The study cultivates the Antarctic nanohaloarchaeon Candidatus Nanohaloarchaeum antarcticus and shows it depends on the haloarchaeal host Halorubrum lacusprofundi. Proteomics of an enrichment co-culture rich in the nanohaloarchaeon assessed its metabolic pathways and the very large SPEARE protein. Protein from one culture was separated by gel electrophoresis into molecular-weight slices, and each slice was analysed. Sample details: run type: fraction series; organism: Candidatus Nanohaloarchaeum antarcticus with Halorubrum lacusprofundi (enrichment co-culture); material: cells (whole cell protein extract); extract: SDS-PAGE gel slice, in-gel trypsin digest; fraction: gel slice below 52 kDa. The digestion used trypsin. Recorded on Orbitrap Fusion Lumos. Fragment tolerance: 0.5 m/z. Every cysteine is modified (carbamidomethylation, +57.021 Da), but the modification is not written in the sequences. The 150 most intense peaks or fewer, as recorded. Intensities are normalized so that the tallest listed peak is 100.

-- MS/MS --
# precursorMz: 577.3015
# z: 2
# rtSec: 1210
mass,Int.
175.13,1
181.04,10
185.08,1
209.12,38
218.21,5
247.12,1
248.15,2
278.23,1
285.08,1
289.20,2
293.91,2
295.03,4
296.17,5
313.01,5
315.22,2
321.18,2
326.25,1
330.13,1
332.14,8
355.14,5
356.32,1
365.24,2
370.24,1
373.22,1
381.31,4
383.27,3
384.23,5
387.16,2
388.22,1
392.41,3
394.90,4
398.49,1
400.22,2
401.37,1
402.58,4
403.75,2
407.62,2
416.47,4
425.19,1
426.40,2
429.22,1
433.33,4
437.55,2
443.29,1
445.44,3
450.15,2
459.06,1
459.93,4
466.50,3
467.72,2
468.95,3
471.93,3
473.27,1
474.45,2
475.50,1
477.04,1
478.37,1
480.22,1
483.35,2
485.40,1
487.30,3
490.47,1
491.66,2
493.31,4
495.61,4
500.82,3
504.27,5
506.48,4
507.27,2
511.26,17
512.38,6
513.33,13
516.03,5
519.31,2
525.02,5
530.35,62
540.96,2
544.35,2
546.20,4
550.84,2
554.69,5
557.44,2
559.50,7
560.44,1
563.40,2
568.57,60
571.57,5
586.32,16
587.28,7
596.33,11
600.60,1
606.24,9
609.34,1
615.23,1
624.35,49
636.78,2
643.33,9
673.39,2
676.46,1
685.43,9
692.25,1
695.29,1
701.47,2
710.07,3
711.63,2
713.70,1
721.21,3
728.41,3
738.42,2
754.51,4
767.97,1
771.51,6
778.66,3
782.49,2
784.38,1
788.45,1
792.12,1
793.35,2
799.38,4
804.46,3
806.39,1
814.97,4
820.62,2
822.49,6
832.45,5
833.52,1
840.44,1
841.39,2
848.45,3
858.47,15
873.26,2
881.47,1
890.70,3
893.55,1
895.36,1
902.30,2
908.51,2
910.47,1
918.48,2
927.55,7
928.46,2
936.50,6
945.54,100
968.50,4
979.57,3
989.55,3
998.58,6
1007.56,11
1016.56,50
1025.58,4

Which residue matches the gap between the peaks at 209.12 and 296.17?
The step is 87.05; serine (S) has residue mass 87.03 and matches it.

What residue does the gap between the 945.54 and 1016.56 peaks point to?
Here the gap is 71.02, a match for alanine (A) with its residue mass of 71.04.

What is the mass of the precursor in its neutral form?
With 1.00728 as the proton mass, (m/z − 1.00728) × 2 = 1152.588 Da.

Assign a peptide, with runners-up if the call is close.
HASSQIPTNAK
Match confidence: 0.99

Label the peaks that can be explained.
a2+ (181.04), b2+ (209.12), y2+ (218.21), b3+ (296.17), y3+ (332.14), b4-H2O+ (365.24), b4+ (383.27), y4+ (433.33), b5-H2O+ (493.31), b5+ (511.26), y5-NH3+ (513.33), y5+ (530.35), prec-H2O++ (568.57), a6+ (596.33), b6-H2O+ (606.24), b6+ (624.35), y6+ (643.33), y7+ (771.51), b8-H2O+ (804.46), b8+ (822.49), y8+ (858.47), b9-H2O+ (918.48), y9-H2O+ (927.55), b9+ (936.50), y9+ (945.54), a10+ (979.57), b10-H2O+ (989.55), y10-H2O+ (998.58), b10+ (1007.56), y10+ (1016.56)

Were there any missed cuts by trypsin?
No, none.